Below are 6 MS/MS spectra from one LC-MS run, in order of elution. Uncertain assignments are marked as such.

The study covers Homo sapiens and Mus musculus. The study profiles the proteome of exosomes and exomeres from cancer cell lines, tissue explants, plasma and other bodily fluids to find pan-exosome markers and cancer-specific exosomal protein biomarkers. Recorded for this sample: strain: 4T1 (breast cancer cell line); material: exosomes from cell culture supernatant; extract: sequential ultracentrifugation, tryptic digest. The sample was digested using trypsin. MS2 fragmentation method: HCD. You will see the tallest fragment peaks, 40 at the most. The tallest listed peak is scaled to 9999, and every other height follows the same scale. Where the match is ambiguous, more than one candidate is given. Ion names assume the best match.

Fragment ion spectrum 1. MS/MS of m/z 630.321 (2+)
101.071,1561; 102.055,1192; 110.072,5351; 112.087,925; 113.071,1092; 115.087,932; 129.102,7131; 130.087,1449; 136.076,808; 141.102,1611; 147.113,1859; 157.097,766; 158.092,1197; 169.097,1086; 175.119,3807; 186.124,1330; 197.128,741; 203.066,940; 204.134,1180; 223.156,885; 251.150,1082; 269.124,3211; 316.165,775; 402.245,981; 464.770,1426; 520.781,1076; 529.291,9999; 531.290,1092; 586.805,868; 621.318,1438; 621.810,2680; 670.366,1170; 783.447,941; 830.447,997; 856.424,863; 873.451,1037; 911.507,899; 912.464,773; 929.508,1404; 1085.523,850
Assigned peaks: y1 +R 175.119; y3 +IN 402.245; y4 +E 531.290; y7^2 +QIR 464.770; y8^2 +E 529.291; y9^2 +N(deam) 586.805; b2 +SN(deam) 203.066; b9 1085.523; y1-NH3 158.092; y5-NH3 670.366; y6-NH3 783.447; y7-NH3 911.507; y8-NH3^2 520.781; p-H2O^2 621.318; p-NH3^2 621.810; Imm-Q 101.071; Imm-E 102.055; Imm-R-NH3 112.087
Match: SN(deam)EQIREINR (prob. 0.99)

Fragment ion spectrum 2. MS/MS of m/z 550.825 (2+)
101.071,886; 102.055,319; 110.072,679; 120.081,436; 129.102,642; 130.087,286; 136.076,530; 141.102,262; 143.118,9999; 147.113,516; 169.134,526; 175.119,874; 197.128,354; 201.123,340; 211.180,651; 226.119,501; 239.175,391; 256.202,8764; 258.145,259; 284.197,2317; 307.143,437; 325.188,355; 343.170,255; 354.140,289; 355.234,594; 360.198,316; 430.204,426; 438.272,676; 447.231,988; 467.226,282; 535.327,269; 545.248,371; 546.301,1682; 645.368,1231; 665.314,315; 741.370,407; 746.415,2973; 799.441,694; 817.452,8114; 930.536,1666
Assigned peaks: y1 +R 175.119; y3 +GQ 360.198; y4 +S 447.231; y5 +V 546.301; y6 +V 645.368; y7 +T 746.415; y8 +A 817.452; y9 +L 930.536; b2 +(cam)-LL 284.197; b3 +A 355.234; y3-NH3 343.170; y4-NH3 430.204; y8-H2O 799.441; b4-H2O 438.272; a1 143.118; a2 256.202; int TV 201.123; Imm-Q 101.071
Match: (cam)-LLATVVSGQR (prob. 0.85)

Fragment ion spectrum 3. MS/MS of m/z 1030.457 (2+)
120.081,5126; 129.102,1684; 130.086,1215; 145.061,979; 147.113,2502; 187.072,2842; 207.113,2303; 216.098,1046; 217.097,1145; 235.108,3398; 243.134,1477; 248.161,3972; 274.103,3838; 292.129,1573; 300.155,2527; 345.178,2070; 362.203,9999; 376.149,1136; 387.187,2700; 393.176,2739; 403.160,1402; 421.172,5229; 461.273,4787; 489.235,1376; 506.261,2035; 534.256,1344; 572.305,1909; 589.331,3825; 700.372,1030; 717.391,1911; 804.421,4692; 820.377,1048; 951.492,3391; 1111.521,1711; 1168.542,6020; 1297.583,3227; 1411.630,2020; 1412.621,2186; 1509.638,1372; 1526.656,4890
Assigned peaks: y1 +K 147.113; y2 +T 248.161; y3 +N 362.203; y4 +V 461.273; y5 +Q 589.331; y6 +Q 717.391; y7 +S 804.421; y8 +F 951.492; y9 +C(cam) 1111.521; y10 +G 1168.542; y11 +E 1297.583; y12 +N 1411.630; y13 +N(deam) 1526.656; y14^2 +L 820.377; b2 +FS 235.108; b3 +G 292.129; b4 +E 421.172; b5 +L 534.256; y1-H2O 129.102; y1-NH3 130.086; y3-NH3 345.178; y5-NH3 572.305; y13-NH3 1509.638; b2-H2O 217.097; b4-H2O 403.160; a2 207.113; a4 393.176; a5 506.261; int SG 145.061; int GE 187.072; int SQ 216.098; int EL 243.134; int SGE 274.103; int GEL 300.155; int SGEL 387.187; Imm-F 120.081; y12 13C 1412.621
Match: FSGELN(deam)NEGC(cam)FSQQVNTK (prob. 0.50) or FSGELNN(deam)EGC(cam)FSQQVNTK (prob. 0.45)

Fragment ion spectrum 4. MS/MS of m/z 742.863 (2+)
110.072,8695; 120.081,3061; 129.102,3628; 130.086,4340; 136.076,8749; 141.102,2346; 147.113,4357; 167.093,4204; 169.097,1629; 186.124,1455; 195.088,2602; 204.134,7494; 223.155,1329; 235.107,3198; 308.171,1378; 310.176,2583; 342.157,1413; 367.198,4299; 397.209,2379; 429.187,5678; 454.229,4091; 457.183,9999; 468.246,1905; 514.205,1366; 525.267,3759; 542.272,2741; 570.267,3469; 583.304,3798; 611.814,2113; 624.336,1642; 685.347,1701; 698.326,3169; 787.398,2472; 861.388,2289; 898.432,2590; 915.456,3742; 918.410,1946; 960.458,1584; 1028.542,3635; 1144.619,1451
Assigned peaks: -
Match: unassigned

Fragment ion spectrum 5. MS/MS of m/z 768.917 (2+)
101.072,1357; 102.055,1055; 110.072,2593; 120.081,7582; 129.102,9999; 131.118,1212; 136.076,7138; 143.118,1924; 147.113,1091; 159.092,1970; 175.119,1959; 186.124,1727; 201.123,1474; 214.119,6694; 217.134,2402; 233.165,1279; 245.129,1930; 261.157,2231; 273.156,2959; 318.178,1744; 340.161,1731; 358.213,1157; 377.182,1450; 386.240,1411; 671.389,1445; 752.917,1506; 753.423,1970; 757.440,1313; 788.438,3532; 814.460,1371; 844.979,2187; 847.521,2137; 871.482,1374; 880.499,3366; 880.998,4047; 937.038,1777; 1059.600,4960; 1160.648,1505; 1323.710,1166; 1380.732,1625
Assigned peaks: y1 +R 175.119; y6 847.521; y8 +PD 1059.600; y9 +T 1160.648; y10 +Y 1323.710; y11 +G 1380.732; b2 +(cam)-VG 214.119; b3 +Y 377.182; a1 129.102; a2 186.124; Imm-F 120.081; Imm-Y 136.076; Imm-W 159.092
Match: (cam)-VGYTPDWIFLLR (prob. 0.85)

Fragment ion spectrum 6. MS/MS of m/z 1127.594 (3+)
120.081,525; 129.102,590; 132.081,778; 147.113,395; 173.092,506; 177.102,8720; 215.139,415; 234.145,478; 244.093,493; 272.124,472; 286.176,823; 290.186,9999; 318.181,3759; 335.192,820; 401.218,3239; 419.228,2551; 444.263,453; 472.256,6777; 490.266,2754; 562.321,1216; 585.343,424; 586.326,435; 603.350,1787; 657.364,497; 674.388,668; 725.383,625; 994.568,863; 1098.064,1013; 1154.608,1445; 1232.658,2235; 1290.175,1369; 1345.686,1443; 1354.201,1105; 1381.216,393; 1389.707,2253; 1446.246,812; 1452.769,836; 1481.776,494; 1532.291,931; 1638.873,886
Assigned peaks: y1 +K 147.113; y2 +S 234.145; y3 +T 335.192; y6 +GGL 562.321; y7 +Y 725.383; y9 +RI 994.568; y13 1452.769; y15 +SV 1638.873; y20^2 1098.064; y21^2 +I 1154.608; y23^2 +GV 1232.658; y24^2 +D 1290.175; y25^2 +Q 1354.201; y26^2 +A 1389.707; y27^2 +L 1446.246; y28^2 +A 1481.776; y29^2 +T 1532.291; b2 +(cam)-FL 318.181; b3 +T 419.228; b4 +A 490.266; b5 +L 603.350; b6 +A 674.388; y1-H2O 129.102; y25-NH3^2 1345.686; b3-H2O 401.218; b4-H2O 472.256; b5-H2O 585.343; a1 177.102; a2 290.186; int TA 173.092; int LT 215.139; int QD 244.093; int DGV 272.124; int LTA 286.176; Imm-F 120.081
Match: (cam)-FLTALAQDGVINEEALSVTELDRIYGGLTSK (prob. 0.65)